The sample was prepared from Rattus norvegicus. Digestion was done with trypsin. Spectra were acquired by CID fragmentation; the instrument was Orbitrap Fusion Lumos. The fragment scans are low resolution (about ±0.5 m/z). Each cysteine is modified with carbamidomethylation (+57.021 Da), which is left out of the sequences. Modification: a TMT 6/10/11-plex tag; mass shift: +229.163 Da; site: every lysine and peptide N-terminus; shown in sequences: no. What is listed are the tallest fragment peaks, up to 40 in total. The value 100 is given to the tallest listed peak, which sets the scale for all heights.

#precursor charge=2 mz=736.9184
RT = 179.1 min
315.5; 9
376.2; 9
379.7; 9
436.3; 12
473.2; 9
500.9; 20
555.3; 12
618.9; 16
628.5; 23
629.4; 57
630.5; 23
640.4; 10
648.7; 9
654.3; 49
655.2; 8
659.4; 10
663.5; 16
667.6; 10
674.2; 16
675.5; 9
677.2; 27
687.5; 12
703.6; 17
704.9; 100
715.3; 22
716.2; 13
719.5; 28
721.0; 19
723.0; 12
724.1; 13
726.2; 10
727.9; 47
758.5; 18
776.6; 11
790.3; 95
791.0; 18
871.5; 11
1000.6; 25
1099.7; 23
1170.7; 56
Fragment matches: 473.2: y4 | 715.3: y6 | 687.5: b5 | 758.5: b6 | 871.5: b7 | 1000.6: b8 | 1099.7: b9 | 1170.7: b10 | 654.3: b11++ | 659.4: a5 | 727.9: precursor-H2O++
Interpretation: TGTVVALEVAHF
Probability correct: 99%
Calculated mass: 1471.8238 Da; Taxon: Rattus norvegicus; Precursor neutral mass: 1471.822 Da; Residues the ladder does not order: T1-V5